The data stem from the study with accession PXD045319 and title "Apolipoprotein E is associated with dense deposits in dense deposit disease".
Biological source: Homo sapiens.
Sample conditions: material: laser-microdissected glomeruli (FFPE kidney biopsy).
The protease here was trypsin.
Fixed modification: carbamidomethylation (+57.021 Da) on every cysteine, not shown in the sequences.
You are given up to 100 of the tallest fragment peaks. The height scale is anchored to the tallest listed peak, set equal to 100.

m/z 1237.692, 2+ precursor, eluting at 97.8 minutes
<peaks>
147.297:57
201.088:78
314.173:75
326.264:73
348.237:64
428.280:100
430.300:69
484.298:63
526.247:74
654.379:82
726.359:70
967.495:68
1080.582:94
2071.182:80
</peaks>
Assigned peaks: 526.247 -> y4 | 726.359 -> y6 +TV | 967.495 -> y8 +IQ | 1080.582 -> y9 +L | 201.088 -> b2 +AE | 314.173 -> b3 +L | 654.379 -> b6 +LQV
Suggested sequence: AELLQVLQSLEAVLIQTVYN(+0.98)TK, probability 0.80 / another sequence or form, probability 0.20
Precursor neutral mass: 2473.369 Da